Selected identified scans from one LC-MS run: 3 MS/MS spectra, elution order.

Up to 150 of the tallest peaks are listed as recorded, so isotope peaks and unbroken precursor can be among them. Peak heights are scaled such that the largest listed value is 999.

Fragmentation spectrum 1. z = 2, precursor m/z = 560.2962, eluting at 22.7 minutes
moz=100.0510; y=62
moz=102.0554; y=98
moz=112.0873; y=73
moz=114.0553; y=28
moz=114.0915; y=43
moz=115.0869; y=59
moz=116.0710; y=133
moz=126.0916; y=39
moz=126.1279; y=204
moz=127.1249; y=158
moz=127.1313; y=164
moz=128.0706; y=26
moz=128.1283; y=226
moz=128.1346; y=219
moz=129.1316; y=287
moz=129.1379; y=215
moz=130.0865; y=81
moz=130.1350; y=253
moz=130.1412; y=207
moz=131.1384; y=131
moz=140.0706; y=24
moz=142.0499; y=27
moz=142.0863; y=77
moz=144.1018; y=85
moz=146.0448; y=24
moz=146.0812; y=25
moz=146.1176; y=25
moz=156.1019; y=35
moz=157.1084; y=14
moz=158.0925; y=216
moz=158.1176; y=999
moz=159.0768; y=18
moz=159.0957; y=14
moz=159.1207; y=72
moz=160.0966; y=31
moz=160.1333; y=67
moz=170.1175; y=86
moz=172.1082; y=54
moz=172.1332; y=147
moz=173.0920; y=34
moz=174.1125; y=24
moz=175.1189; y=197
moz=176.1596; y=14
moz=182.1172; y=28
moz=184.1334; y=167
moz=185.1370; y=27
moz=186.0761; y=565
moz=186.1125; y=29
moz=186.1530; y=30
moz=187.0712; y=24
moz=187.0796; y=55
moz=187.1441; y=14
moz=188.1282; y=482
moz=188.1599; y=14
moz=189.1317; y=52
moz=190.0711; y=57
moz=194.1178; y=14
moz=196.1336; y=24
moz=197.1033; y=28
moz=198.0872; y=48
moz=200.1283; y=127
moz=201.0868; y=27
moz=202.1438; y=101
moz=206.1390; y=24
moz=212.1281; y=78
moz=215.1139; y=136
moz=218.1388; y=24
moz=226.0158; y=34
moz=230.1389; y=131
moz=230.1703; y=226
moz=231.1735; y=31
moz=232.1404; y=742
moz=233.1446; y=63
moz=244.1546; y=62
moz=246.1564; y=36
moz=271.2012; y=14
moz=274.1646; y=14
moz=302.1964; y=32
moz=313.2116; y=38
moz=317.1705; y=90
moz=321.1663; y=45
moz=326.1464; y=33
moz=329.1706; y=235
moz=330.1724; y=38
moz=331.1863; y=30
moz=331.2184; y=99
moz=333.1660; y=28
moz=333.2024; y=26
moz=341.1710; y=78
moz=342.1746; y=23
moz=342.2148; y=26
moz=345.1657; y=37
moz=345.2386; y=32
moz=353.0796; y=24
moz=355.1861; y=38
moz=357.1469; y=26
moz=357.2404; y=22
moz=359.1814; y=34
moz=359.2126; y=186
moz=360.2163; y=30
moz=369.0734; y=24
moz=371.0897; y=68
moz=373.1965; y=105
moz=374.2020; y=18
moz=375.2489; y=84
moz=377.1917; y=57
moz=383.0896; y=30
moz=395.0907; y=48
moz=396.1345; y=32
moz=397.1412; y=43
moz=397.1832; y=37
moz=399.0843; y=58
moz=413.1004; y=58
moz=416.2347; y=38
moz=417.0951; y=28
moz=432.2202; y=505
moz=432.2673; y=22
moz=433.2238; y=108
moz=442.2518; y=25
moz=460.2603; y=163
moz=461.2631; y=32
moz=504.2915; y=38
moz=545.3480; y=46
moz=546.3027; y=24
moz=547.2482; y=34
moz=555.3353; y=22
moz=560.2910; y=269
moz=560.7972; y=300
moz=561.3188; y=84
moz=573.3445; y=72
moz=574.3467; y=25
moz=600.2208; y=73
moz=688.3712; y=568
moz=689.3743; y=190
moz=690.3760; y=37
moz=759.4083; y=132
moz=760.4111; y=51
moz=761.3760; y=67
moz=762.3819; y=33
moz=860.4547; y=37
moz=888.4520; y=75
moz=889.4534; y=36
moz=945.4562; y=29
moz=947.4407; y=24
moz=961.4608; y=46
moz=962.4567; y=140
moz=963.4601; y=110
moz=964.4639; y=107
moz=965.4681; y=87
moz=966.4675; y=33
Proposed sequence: (+229.16)-ETIDAEGR
Reliability: almost certain
Peak annotations: 102.06 [imm(E)], 112.09 [imm(R-NH3)], 126.13 [tag reporter], 127.12 [tag reporter], 127.13 [tag reporter], 128.13 [tag reporter], 128.13 [tag reporter], 129.13 [tag reporter], 129.14 [tag reporter], 130.14 [tag reporter], 130.14 [tag reporter], 131.14 [tag reporter], 157.11 [y1-H2O+], 158.09 [y1-NH3+], 159.10 [y1-NH3+ M+1], 175.12 [y1+], 215.11 [y2-NH3+], 230.17 [cleaved tag], 231.17 [cleaved tag M+1], 232.14 [y2+], 233.14 [y2+ M+1], 331.22 [a1+], 359.21 [b1+], 360.22 [b1+ M+1], 432.22 [y4+], 432.27 [a2+], 433.22 [y4+ M+1], 442.25 [b2-H2O+], 460.26 [b2+], 461.26 [b2+ M+1], 545.35 [a3+], 547.25 [y5+], 555.34 [b3-H2O+], 573.34 [b3+], 574.35 [b3+ M+1], 688.37 [b4+], 689.37 [b4+ M+1], 690.38 [b4+ M+2], 759.41 [b5+], 760.41 [b5+ M+1], 761.38 [y7+], 762.38 [y7+ M+1], 860.45 [a6+], 888.45 [b6+], 889.45 [b6+ M+1]

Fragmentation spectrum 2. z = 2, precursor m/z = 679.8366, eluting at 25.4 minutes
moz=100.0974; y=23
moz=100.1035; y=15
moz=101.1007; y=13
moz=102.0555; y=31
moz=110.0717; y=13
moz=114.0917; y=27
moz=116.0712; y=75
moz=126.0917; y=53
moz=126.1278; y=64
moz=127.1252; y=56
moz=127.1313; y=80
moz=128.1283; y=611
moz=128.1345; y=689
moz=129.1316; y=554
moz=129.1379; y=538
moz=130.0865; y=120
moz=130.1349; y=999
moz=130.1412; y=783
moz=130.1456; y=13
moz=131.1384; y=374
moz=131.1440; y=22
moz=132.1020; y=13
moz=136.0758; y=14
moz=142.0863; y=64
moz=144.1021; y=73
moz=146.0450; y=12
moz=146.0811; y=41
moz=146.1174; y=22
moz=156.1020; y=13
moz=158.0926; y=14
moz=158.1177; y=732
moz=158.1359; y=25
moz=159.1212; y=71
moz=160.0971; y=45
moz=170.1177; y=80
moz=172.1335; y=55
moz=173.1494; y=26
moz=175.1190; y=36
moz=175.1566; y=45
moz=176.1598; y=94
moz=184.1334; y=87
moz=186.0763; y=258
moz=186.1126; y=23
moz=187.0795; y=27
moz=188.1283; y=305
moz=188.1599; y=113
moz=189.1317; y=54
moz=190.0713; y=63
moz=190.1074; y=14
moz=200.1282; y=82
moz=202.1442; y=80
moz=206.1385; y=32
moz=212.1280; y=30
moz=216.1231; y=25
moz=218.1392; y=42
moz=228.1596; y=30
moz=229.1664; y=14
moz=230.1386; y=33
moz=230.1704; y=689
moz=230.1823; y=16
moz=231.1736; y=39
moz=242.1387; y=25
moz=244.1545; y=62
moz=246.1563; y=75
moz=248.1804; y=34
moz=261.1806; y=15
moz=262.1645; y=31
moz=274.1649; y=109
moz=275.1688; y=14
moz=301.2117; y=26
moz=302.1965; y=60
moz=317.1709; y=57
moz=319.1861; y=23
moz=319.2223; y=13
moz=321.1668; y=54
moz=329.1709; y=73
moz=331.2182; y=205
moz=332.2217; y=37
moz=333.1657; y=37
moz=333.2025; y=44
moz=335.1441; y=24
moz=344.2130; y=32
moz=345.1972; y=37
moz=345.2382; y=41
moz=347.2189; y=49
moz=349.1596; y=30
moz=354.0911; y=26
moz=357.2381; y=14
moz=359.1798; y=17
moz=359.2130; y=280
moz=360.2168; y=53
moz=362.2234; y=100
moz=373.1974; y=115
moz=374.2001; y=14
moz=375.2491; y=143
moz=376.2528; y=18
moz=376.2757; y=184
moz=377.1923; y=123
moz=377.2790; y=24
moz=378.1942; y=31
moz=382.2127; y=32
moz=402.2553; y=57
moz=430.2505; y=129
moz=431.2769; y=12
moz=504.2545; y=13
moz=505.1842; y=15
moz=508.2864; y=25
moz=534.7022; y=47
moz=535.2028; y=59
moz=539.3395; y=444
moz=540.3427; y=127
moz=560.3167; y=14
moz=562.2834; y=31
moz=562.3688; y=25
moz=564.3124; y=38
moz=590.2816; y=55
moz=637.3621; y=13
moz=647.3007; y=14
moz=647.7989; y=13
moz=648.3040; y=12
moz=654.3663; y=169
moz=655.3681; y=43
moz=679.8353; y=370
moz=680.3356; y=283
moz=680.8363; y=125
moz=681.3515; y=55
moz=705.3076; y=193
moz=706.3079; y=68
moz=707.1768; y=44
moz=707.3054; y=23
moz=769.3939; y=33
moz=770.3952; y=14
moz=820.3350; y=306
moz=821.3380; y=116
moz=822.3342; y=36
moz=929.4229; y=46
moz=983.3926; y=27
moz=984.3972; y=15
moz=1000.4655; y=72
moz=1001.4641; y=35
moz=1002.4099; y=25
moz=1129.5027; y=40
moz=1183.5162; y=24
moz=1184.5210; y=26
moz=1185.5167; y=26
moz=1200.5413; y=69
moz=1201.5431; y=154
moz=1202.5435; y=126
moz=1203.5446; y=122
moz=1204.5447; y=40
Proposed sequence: (+229.16)-EAC(+57.02)DDYK(+229.16)
Reliability: almost certain
Peak annotations: 102.06 [imm(E)], 126.13 [tag reporter], 127.13 [tag reporter], 127.13 [tag reporter], 128.13 [tag reporter], 128.13 [tag reporter], 129.13 [tag reporter], 129.14 [tag reporter], 130.13 [tag reporter], 130.14 [tag reporter], 130.15 [tag reporter], 131.14 [tag reporter], 131.14 [tag reporter], 136.08 [imm(Y)], 230.17 [cleaved tag], 231.17 [cleaved tag M+1], 331.22 [a1+], 332.22 [a1+ M+1], 359.21 [b1+], 360.22 [b1+ M+1], 376.28 [y1+], 377.28 [y1+ M+1], 402.26 [a2+], 430.25 [b2+], 539.34 [y2+], 540.34 [y2+ M+1], 562.28 [a3+], 590.28 [b3+], 654.37 [y3+], 655.37 [y3+ M+1], 679.84 [precursor++], 680.34 [precursor++ M+1], 680.84 [precursor++ M+2], 705.31 [b4+], 706.31 [b4+ M+1], 707.31 [b4+ M+2], 769.39 [y4+], 770.40 [y4+ M+1], 820.34 [b5+], 821.34 [b5+ M+1], 822.33 [b5+ M+2], 929.42 [y5+], 983.39 [b6+], 984.40 [b6+ M+1], 1000.47 [y6+], 1001.46 [y6+ M+1]

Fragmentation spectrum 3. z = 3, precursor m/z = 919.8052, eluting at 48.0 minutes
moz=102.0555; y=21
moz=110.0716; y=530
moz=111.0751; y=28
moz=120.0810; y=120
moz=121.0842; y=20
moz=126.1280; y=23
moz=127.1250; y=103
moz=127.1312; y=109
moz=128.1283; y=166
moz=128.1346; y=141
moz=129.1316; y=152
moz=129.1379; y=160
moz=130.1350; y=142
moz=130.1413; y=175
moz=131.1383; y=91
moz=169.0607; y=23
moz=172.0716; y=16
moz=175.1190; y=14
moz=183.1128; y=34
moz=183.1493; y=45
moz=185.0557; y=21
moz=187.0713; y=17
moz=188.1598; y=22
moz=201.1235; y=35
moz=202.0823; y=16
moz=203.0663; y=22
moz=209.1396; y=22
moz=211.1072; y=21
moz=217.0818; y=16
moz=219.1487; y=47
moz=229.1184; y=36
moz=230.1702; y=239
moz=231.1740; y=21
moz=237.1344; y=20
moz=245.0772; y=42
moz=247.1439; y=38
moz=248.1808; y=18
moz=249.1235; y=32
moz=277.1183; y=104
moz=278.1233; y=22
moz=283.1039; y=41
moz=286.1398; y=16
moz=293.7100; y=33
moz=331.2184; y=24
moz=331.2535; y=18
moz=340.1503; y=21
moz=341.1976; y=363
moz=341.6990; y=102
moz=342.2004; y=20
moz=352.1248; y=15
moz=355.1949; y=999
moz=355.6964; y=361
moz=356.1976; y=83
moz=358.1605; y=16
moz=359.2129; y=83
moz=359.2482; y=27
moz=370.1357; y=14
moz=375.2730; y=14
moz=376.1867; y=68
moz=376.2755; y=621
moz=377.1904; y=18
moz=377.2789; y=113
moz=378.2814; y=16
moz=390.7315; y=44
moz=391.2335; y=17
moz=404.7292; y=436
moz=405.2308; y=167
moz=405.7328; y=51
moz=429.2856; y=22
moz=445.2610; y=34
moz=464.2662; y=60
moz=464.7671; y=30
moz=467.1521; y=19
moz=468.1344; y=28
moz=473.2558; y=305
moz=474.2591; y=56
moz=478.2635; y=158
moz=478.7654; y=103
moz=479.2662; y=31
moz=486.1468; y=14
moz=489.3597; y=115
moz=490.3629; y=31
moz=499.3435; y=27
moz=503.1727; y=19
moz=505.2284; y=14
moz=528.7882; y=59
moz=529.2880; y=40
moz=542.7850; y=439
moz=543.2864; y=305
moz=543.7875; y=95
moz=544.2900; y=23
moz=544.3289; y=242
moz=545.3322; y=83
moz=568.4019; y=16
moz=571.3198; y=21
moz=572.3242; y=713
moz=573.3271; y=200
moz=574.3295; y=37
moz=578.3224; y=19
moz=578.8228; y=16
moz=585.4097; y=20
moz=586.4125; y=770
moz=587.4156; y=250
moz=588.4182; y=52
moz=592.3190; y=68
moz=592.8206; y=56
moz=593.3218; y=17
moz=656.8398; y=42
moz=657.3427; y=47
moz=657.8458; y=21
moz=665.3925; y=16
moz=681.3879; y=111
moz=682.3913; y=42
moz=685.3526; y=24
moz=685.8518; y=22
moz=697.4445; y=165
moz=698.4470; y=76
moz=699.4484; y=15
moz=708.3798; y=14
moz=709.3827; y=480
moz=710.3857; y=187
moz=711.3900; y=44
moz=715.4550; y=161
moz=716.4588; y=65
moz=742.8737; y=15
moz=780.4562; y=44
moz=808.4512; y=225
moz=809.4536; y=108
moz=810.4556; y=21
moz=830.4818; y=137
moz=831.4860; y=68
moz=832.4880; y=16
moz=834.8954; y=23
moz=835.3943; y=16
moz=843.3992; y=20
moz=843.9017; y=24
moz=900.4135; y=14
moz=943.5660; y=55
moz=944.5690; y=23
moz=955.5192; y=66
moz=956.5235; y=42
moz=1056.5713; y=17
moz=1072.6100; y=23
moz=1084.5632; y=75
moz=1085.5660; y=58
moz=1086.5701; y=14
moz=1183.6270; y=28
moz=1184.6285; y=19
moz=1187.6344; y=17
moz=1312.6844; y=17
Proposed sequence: (+229.16)-ENVHVFEVEGNSDELDEPIK(+229.16)
Reliability: almost certain
Peak annotations: 102.06 [imm(E)], 110.07 [imm(H)], 111.08 [imm(H) M+1], 120.08 [imm(F)], 121.08 [imm(F) M+1], 126.13 [tag reporter], 127.13 [tag reporter], 127.13 [tag reporter], 128.13 [tag reporter], 128.13 [tag reporter], 129.13 [tag reporter], 129.14 [tag reporter], 130.14 [tag reporter], 130.14 [tag reporter], 131.14 [tag reporter], 169.06 [int. EG-H2O], 172.07 [int. GN], 185.06 [int. SD-H2O], 187.07 [int. EG], 201.12 [int. EV-CO], 202.08 [int. NS], 203.07 [int. SD], 209.14 [int. VH-CO], 211.11 [int. EV-H2O], 217.08 [int. DE-CO], 219.15 [int. VF-CO], 229.12 [int. EV], 230.17 [cleaved tag], 231.17 [cleaved tag M+1], 237.13 [int. VH], 245.08 [int. DE], 247.14 [int. VF], 249.12 [int. FE-CO], 277.12 [int. FE], 278.12 [int. FE M+1], 286.14 [int. VEG], 293.71 [y3++], 331.22 [a1+], 340.15 [int. EVE-H2O], 355.19 [b4++], 355.70 [b4++ M+1], 356.20 [b4++ M+2], 358.16 [int. EVE], 359.21 [b1+], 359.25 [y1-NH3+], 376.19 [int. VFE], 376.28 [y1+], 377.19 [int. VFE M+1], 377.28 [y1+ M+1], 378.28 [y1+ M+2], 404.73 [b5++], 405.23 [b5++ M+1], 405.73 [b5++ M+2], 445.26 [a2+], 473.26 [b2+], 474.26 [b2+ M+1], 478.26 [b6++], 478.77 [b6++ M+1], 479.27 [b6++ M+2], 489.36 [y2+], 490.36 [y2+ M+1], 505.23 [int. FEVE], 542.79 [b7++], 543.29 [b7++ M+1], 543.79 [b7++ M+2], 544.29 [b7++ M+3], 544.33 [a3+], 545.33 [a3+ M+1], 568.40 [y3-H2O+], 572.32 [b3+], 573.33 [b3+ M+1], 574.33 [b3+ M+2], 586.41 [y3+], 587.42 [y3+ M+1], 588.42 [y3+ M+2], 592.32 [b8++], 592.82 [b8++ M+1], 593.32 [b8++ M+2], 656.84 [b9++], 657.34 [b9++ M+1], 657.85 [b9++ M+2], 681.39 [a4+], 682.39 [a4+ M+1], 685.35 [b10++], 685.85 [b10++ M+1], 697.44 [y4-H2O+], 698.45 [y4-H2O+ M+1], 699.45 [y4-H2O+ M+2], 709.38 [b4+], 710.39 [b4+ M+1], 711.39 [b4+ M+2], 715.46 [y4+], 716.46 [y4+ M+1], 780.46 [a5+], 808.45 [b5+], 809.45 [b5+ M+1], 810.46 [b5+ M+2], 830.48 [y5+], 831.49 [y5+ M+1], 832.49 [y5+ M+2], 834.90 [b13-NH3++], 835.39 [b13-NH3++ M+1], 843.40 [b13++], 843.90 [b13++ M+1], 943.57 [y6+], 944.57 [y6+ M+1], 955.52 [b6+], 956.52 [b6+ M+1], 1056.57 [a7+], 1072.61 [y7+], 1084.56 [b7+], 1085.57 [b7+ M+1], 1086.57 [b7+ M+2], 1183.63 [b8+], 1184.63 [b8+ M+1], 1187.63 [y8+], 1312.68 [b9+]

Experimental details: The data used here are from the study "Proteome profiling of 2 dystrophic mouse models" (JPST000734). The sample comes from Mus musculus. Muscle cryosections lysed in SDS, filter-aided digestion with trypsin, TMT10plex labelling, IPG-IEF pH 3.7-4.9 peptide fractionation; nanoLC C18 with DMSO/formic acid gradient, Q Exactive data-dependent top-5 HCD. Experimental condition: strain: C57BL/6 background; material: tibialis anterior muscle; health: mixed: healthy and Duchenne muscular dystrophy models; time: 16 weeks of age; multiplexed genotypes: wild type, mdx, mdx52 (3 mice each); fraction: IEF fraction 20. The digestion used trypsin. Instrument = Q Exactive; fragmentation = HCD.